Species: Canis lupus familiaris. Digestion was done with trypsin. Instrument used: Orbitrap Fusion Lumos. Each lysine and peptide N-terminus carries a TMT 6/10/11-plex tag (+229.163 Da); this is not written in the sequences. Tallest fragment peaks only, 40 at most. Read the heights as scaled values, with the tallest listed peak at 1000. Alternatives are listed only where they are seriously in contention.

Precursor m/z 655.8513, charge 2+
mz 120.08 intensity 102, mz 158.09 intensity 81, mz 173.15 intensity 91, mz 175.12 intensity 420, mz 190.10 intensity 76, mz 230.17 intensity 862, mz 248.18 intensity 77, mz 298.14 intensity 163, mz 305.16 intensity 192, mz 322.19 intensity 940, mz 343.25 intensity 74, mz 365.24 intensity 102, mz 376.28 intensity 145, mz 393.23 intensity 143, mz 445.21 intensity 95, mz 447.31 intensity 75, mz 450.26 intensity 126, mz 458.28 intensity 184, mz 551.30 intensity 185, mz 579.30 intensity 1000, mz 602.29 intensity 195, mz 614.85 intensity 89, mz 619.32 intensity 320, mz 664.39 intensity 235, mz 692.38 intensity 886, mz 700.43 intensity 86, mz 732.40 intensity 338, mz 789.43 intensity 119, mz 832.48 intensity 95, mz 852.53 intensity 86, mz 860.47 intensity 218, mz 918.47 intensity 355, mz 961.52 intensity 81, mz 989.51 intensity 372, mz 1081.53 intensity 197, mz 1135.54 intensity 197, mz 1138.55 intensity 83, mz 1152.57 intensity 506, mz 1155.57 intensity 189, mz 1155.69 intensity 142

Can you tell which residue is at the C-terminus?
That is arginine (R).

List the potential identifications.
YGEIPAEFR
Conf.: 0.99

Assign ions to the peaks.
[(120.08, "imm. F"), (158.09, "y1-NH3"), (175.12, "y1"), (230.17, "whole tag"), (298.14, "int(PAE)"), (305.16, "y2-NH3"), (322.19, "y2"), (365.24, "a1"), (393.23, "b1"), (445.21, "int(PAEF)"), (450.26, "b2"), (551.30, "a3"), (579.30, "b3"), (602.29, "y5-NH3"), (619.32, "y5"), (664.39, "a4"), (692.38, "b4"), (732.40, "y6"), (789.43, "b5"), (832.48, "a6"), (860.47, "b6"), (918.47, "y8"), (961.52, "a7"), (989.51, "b7")]